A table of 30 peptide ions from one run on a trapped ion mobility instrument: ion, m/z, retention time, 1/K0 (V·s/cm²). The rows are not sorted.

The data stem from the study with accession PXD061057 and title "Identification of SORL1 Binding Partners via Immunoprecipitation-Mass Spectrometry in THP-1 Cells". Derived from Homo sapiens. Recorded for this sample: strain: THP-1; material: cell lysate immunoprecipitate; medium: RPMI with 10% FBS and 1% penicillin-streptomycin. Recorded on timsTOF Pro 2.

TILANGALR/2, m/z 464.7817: 29.5 min, 1/K0 0.794
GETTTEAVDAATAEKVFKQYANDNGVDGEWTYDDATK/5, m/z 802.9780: 53.2 min, 1/K0 0.997
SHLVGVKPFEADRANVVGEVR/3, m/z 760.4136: 35.7 min, 1/K0 1.006
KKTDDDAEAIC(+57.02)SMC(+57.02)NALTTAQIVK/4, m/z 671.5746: 50.7 min, 1/K0 0.818
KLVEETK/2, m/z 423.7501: 2.1 min, 1/K0 0.777
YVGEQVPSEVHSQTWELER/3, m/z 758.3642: 42.8 min, 1/K0 0.893
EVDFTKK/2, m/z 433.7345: 11.9 min, 1/K0 0.746
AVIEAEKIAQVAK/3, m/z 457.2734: 33.8 min, 1/K0 0.741
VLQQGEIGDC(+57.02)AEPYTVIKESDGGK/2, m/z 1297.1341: 43.5 min, 1/K0 1.335
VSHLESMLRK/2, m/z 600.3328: 20.4 min, 1/K0 0.896
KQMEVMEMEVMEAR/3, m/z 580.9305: 42.6 min, 1/K0 0.847
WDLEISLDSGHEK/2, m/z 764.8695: 48.4 min, 1/K0 1.052
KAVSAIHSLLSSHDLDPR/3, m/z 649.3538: 36.2 min, 1/K0 0.903
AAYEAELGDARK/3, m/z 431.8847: 21.2 min, 1/K0 0.773
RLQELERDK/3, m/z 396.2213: 11.3 min, 1/K0 0.702
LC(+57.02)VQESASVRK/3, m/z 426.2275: 17.8 min, 1/K0 0.742
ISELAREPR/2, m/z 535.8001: 17.1 min, 1/K0 0.882
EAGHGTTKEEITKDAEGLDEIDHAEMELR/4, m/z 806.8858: 44.3 min, 1/K0 1.000
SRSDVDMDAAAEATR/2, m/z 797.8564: 24.0 min, 1/K0 1.005
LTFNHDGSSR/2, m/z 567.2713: 14.5 min, 1/K0 0.863
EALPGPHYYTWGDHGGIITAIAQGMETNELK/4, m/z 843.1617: 64.3 min, 1/K0 1.062
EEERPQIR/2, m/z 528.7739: 10.2 min, 1/K0 0.828
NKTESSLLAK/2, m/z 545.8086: 13.8 min, 1/K0 0.858
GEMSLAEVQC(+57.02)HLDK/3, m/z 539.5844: 37.8 min, 1/K0 0.774
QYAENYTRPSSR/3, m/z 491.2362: 16.2 min, 1/K0 0.796
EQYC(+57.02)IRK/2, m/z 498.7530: 11.7 min, 1/K0 0.806
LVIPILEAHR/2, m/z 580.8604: 48.3 min, 1/K0 0.921
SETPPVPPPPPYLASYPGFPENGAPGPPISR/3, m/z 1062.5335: 63.9 min, 1/K0 1.048
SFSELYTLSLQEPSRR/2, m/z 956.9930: 49.8 min, 1/K0 1.163
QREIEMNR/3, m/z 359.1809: 12.2 min, 1/K0 0.710